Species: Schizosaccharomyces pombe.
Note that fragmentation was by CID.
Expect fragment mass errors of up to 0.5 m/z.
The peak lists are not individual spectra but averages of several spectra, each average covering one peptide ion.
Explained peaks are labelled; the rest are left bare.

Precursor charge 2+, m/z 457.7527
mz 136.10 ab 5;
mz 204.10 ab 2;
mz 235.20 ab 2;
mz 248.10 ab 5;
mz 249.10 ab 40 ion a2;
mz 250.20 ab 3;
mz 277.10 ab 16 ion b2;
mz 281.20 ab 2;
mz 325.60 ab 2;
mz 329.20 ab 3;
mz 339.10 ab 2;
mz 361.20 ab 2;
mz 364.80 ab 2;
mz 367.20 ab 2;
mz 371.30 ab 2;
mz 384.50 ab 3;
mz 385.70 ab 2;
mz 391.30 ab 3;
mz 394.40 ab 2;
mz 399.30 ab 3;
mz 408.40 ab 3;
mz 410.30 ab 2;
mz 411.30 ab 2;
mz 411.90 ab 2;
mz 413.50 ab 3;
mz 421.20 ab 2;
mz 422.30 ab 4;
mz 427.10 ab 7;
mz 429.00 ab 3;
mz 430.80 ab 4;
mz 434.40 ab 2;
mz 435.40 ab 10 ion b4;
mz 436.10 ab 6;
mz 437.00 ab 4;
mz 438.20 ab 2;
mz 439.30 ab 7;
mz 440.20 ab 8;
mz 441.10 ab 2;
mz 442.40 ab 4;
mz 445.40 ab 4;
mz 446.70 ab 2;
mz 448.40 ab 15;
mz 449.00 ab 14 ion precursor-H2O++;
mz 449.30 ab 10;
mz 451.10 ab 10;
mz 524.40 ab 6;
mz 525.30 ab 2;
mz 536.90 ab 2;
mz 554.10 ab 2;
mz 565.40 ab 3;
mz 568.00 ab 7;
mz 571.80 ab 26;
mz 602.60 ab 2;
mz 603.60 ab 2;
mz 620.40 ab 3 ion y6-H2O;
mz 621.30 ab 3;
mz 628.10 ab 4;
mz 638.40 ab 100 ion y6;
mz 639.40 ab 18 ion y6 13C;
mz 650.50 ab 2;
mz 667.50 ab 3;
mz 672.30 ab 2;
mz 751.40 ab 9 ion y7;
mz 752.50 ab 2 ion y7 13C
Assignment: YLASLGYK
How sure: 90%
Mods: none; Chemical formula: C44H67N9O12; Calculated mass: 913.4909 Da; Share of listed intensity explained: 50%; Bond coverage: 3 of 7; Order not shown by the fragments: A3-S4, L5-K8